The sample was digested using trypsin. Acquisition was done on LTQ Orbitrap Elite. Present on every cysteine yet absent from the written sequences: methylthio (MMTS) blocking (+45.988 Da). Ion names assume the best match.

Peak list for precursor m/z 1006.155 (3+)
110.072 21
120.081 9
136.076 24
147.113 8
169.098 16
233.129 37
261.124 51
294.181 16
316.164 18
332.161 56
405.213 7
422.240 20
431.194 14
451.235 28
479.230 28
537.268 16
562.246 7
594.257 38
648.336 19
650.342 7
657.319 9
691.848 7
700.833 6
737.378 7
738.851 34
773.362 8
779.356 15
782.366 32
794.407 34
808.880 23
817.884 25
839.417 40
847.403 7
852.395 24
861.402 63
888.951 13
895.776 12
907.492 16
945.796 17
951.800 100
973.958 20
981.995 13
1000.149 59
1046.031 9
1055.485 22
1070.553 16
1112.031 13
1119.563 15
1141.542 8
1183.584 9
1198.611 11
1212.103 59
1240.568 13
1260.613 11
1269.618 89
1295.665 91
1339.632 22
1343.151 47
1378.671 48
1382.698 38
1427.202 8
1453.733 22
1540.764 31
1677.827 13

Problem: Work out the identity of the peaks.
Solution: 147.113: y1 +K, 294.181: y2 +F, 422.240: y3 +Q, 537.268: y4 +D, 737.378: y6 +SI, 794.407: y7 +G, 907.492: y8 +I, 1070.553: y9 +Y, 1198.611: y11 +GA, 1295.665: y12 +P, 648.336: y12^2, 1382.698: y13 +S, 691.848: y13^2, 1453.733: y14 +A, 1540.764: y15 +S, 1677.827: y16 +H, 839.417: y16^2, 888.951: y17^2 +V, 981.995: y19^2 +SV, 1046.031: y20^2 +Q, 1119.563: y21^2 +F, 1183.584: y22^2 +Q, 1212.103: y23^2 +G, 1269.618: y24^2 +N(deam), 1343.151: y25^2 +F, 895.776: y25^3, 1378.671: y26^2 +A, 1427.202: y27^2 +P, 951.800: y27^3, 261.124: b2 +YP, 332.161: b3 +A, 479.230: b4 +F, 594.257: b5 +N(deam), 1240.568: b11, 1339.632: b12 +V, 738.851: b13^2 +H, 782.366: b14^2 +S, 817.884: b15^2 +A, 861.402: b16^2 +S, 973.958: b19^2 +PGA, 1055.485: b20^2 +Y, 1112.031: b21^2 +I, 405.213: y3-NH3, 1260.613: y24-H2O^2, 773.362: b14-H2O^2, 808.880: b15-H2O^2, 852.395: b16-H2O^2, 233.129: a2, 451.235: a4, 1000.149: precursor-H2O^3, 169.098: int(PA), 316.164: int(PAF), 431.194: int(PAFN(deam)), 110.072: imm(H), 120.081: imm(F), 136.076: imm(Y)

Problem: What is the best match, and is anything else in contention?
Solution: YPAFN(deam)GQFQSVVHSASPGAYIGSIDQFK
Confidence: 99%